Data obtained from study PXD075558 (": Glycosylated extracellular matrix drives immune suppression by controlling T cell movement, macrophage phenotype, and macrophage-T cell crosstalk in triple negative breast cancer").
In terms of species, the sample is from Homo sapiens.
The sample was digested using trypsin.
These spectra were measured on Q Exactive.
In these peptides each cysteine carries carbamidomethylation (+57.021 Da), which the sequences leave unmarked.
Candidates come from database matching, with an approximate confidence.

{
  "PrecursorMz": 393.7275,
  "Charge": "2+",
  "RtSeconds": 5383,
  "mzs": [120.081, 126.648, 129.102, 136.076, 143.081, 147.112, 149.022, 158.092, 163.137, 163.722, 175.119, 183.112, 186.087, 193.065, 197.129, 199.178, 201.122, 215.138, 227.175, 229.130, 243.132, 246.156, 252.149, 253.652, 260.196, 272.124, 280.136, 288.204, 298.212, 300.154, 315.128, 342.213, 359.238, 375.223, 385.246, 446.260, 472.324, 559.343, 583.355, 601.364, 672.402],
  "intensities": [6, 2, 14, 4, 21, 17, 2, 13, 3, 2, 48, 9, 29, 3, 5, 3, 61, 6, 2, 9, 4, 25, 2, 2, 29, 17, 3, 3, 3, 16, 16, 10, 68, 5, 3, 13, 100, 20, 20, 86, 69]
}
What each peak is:
y1 175.119
y2 288.204
y3 359.238
y4 472.324
y5 601.364
y6 672.402
b2 186.087
b3 315.128
y3-17 342.213
y5-18 583.355
a2 158.092
internal-EI-28 215.138
internal-EI 243.132
internal-IAL 298.212
Possible identities:
* NAEIALR 99%
Molecular formula: C33H59N11O11
Calculated mass: 785.4396 Da
Precursor error: +1.1 ppm
Bonds covered: 6 of 6
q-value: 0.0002
From protein: Nucleoporin p58/p45 (NUP58, Q9BVL2)
Organism: Homo sapiens